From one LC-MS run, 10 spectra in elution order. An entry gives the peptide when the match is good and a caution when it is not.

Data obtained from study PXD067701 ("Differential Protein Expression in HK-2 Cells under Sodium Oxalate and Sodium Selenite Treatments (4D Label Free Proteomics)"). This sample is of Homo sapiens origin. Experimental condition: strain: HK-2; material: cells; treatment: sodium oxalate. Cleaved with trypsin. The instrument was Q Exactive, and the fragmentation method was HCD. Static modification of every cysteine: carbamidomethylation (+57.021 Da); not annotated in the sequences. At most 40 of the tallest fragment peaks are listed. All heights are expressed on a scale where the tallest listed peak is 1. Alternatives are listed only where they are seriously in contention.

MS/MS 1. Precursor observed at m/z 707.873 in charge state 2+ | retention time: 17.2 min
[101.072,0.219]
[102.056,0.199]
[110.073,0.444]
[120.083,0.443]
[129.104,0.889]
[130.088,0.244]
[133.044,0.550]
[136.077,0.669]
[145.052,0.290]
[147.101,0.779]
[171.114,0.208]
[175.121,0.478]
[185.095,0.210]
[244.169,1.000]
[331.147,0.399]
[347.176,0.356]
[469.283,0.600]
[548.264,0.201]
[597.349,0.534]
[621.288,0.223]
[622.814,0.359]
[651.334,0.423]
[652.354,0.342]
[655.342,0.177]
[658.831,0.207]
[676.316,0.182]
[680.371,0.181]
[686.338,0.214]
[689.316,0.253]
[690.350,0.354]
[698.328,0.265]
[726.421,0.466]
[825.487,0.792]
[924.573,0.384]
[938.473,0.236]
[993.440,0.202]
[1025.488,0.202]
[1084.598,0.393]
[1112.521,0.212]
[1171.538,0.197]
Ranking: {"LGCCVVEKPQPK": 0.99}
Explained intensity: 51% | From protein: CDC42 small effector protein 1 (CDC42SE1, Q9NRR8) | Organism: Homo sapiens | Neutral mass: 1413.731 Da
Peak identities: 101.072 Q immonium, 102.056 E immonium, 129.104 y1-H2O, 130.088 y1-NH3, 133.044 C(cam) immonium, 171.114 b2, 244.169 y2, 331.147 b3, 469.283 y4, 622.814 y10^2+, 651.334 y11^2+, 689.316 b6, 726.421 y6, 825.487 y7, 924.573 y8, 1025.488 b9-H2O, 1084.598 y9

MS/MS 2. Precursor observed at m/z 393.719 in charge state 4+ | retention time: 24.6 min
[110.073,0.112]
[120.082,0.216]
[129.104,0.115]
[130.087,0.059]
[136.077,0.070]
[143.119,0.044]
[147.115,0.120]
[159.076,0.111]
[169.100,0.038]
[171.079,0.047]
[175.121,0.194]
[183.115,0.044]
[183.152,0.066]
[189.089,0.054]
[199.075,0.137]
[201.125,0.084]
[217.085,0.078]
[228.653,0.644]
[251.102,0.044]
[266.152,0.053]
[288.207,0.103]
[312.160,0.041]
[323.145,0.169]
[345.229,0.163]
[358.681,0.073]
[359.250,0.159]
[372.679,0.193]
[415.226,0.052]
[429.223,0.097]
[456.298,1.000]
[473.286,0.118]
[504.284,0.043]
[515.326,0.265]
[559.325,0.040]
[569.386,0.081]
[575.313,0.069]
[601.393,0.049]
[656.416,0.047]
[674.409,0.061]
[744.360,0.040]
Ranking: {"HPSAHDVILEGAGLR": 0.99}
Explained intensity: 22% | From protein: Laminin subunit gamma-2 (LAMC2, Q13753) | Organism: Homo sapiens | Neutral mass: 1570.847 Da
Peak identities: 110.073 H immonium, 175.121 y1, 288.207 y2, 323.145 b6^2+, 345.229 y3, 372.679 b7^2+, 429.223 b8^2+, 473.286 y5

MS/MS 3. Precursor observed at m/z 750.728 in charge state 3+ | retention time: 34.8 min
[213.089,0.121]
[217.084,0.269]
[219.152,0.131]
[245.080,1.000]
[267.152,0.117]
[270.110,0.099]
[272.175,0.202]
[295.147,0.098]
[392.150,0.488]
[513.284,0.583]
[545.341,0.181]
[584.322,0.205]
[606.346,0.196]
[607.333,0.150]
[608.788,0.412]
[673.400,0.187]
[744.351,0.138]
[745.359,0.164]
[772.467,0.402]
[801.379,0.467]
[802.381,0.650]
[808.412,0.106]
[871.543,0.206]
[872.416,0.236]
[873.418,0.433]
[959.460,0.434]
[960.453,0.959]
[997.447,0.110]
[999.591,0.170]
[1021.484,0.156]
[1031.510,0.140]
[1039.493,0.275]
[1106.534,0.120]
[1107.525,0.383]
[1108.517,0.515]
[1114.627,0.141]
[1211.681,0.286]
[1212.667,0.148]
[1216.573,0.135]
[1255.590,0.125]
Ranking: {"ALHEGVGSGSGSPDGAVVQGLVEK": 0.60}
Neutral mass: 2249.162 Da
Peak identities: 545.341 y5, 606.346 y12^2+, 607.333 b6, 673.400 y6, 772.467 y7, 808.412 b9, 871.543 y8, 873.418 b20-NH3^2+, 999.591 y10, 1021.484 b12-H2O, 1039.493 b12, 1114.627 y11, 1211.681 y12

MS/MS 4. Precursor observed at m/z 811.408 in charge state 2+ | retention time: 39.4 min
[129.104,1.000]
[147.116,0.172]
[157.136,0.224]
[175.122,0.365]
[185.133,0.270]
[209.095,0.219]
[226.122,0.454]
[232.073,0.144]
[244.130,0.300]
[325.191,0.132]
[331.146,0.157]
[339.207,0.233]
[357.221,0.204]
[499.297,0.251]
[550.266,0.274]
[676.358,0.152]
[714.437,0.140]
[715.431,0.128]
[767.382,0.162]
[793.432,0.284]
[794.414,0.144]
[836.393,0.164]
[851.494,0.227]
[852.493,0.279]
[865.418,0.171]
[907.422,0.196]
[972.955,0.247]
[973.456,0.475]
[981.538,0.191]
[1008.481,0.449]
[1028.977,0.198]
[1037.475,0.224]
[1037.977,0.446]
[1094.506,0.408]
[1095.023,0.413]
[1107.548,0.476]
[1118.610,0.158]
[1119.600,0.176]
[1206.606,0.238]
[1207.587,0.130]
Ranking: {"AIACVVTACSAELEK": 0.90}
Explained intensity: 34% | From protein: Proteasome adapter and scaffold protein ECM29 (ECPAS, Q5VYK3) | Organism: Homo sapiens | Neutral mass: 1620.801 Da
Peak identities: 129.104 y1-H2O, 147.116 y1, 157.136 a2, 185.133 b2, 331.146 ACV internal, 676.358 y6, 767.382 y14-NH3^2+, 836.393 y7, 907.422 y8, 1008.481 y9, 1107.548 y10, 1206.606 y11

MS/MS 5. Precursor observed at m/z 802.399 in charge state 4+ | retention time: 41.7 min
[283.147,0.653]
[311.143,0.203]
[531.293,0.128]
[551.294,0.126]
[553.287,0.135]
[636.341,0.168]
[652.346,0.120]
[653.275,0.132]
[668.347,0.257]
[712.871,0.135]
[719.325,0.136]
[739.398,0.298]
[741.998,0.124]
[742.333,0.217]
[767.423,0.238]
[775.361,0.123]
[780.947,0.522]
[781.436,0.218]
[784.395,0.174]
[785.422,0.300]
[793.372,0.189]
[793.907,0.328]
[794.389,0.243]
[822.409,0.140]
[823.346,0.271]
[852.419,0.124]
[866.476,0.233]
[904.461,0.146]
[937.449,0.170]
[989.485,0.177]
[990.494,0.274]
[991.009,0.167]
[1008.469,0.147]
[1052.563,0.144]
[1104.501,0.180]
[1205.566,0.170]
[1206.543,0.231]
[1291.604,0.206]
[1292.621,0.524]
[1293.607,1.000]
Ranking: {"DDEHGVASMVSVHVEHPQEASVVVHQVER": 0.60}
Neutral mass: 3205.567 Da
Peak identities: 531.293 y4, 668.347 y5, 739.398 y13^2+, 767.423 y6, 866.476 y7, 990.494 y17^2+

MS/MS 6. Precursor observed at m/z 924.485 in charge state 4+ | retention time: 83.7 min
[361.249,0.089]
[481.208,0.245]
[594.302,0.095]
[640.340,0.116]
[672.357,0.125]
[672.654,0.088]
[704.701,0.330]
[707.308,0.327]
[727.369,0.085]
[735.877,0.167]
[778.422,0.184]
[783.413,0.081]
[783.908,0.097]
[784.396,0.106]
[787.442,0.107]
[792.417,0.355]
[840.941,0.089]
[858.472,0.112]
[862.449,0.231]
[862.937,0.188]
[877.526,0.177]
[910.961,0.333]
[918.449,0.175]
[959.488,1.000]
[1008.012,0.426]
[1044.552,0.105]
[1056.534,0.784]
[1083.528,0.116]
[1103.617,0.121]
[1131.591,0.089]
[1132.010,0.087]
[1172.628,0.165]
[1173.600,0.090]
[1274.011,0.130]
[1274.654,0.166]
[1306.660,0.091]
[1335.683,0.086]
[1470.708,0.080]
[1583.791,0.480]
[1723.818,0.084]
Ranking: {"[+42.0106]-ATEHPEPPKAELQLPPPPPPGHYGAWAAQELQAK": 0.90}
Explained intensity: 74% | From protein: Splicing factor 3B subunit 2 (SF3B2, Q13435) | Organism: Homo sapiens | Neutral mass: 3693.911 Da
Peak identities: 481.208 b4, 672.357 y19^3+, 704.701 y20^3+, 707.308 b6, 727.369 b13-NH3^2+, 735.877 b13^2+, 783.413 b14-H2O^2+, 783.908 b14-NH3^2+, 787.442 y7, 792.417 b14^2+, 840.941 b15^2+, 858.472 y8, 862.449 y16^2+, 910.961 y17^2+, 959.488 y18^2+, 1008.012 y19^2+, 1044.552 y9, 1056.534 y20^2+, 1083.528 b10-NH3, 1172.628 y11, 1335.683 y12, 1470.708 b13, 1583.791 b14

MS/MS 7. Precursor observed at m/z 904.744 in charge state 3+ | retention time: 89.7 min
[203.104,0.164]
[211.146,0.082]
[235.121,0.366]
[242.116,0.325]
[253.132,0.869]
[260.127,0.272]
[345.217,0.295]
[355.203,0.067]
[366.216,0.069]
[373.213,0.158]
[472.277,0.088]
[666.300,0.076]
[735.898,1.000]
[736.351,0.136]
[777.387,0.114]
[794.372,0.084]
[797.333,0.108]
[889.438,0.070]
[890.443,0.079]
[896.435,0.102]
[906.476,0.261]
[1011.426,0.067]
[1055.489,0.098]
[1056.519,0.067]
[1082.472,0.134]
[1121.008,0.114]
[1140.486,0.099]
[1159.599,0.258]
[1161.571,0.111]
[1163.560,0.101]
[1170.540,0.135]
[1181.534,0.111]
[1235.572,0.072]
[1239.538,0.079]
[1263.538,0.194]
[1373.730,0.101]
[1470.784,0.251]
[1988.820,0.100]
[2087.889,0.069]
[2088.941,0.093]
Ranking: {"RGTSLMEDDEEPIVEDVMMSSEGR": 0.90}
Explained intensity: 9% | From protein: Cohesin subunit SA-2 (STAG2, Q8N3U4) | Organism: Homo sapiens | Neutral mass: 2711.210 Da
Peak identities: 666.300 y6, 797.333 y7, 1011.426 y9, 1140.486 y10, 1239.538 y11, 1263.538 b11

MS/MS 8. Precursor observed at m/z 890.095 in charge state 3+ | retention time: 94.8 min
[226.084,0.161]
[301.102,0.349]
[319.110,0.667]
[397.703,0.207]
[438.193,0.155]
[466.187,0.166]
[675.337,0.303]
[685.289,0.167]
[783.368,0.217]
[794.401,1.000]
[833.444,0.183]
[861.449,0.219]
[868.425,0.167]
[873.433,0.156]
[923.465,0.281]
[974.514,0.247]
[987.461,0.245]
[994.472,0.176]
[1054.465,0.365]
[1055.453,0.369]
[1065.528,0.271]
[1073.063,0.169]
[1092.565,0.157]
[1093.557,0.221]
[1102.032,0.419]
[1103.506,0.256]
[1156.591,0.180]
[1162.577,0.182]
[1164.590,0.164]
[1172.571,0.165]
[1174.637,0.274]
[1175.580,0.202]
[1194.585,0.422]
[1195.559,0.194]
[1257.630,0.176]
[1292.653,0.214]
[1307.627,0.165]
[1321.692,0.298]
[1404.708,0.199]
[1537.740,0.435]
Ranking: {"CSAFPLEQEADLIEAAEPGGPHSSR": 0.90}
Explained intensity: 40% | From protein: Ankyrin repeat and LEM domain-containing protein 2 (ANKLE2, Q86XL3) | Organism: Homo sapiens | Neutral mass: 2667.263 Da
Peak identities: 301.102 b3-H2O, 319.110 b3, 397.703 y8^2+, 466.187 b4, 794.401 y8, 868.425 y17^2+, 923.465 y18-H2O^2+, 994.472 y10, 1065.528 y11, 1102.032 y21^2+, 1175.580 y22^2+, 1195.559 b23-NH3^2+, 1307.627 y13

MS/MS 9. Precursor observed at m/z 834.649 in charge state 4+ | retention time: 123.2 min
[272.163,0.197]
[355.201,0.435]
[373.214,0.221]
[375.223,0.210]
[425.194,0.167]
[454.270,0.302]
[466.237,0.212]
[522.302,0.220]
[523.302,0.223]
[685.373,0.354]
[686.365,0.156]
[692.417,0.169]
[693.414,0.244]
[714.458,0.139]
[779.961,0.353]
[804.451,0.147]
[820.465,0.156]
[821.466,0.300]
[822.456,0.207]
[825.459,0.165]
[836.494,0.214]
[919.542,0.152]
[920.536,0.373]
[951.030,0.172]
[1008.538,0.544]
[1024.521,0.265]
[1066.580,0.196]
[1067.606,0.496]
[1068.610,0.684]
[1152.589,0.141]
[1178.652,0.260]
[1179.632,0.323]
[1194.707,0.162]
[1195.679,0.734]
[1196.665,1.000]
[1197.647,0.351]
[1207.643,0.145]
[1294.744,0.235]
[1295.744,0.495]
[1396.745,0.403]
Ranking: {"ALGALVDNCAPGLCPDWEAWDPNQPVENAR": 0.60}
Neutral mass: 3334.567 Da
Peak identities: 685.373 y6, 1024.521 y9

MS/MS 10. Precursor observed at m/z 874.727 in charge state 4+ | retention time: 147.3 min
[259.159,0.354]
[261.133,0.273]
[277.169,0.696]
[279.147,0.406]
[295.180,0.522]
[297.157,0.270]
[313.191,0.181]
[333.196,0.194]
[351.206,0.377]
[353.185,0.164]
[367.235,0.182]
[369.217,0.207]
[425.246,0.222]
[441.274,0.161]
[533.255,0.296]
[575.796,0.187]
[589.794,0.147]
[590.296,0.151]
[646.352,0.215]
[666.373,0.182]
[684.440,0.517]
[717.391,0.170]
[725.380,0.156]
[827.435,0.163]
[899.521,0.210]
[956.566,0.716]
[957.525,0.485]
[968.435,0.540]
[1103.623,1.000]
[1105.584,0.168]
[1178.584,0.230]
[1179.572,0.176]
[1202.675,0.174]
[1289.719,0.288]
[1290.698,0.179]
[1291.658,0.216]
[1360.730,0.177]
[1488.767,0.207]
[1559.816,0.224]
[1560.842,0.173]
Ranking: {"GDNPNKPMNPLITGVFGAIAGAASVFGNTPLDVIK": 0.90}
Explained intensity: 50% | From protein: Tricarboxylate transport protein, mitochondrial (SLC25A1, P53007) | Organism: Homo sapiens | Neutral mass: 3494.879 Da
Peak identities: 313.191 GAIA internal, 425.246 PLDV internal, 441.274 LDVI internal, 533.255 b10^2+, 589.794 b11^2+, 590.296 b11^2+ isotope, 666.373 PMNPLI internal, 684.440 y6, 725.380 b14^2+, 899.521 y8, 956.566 y9, 968.435 b9, 1103.623 y10, 1178.584 b11, 1202.675 y11, 1289.719 y12, 1291.658 b12, 1360.730 y13, 1559.816 y16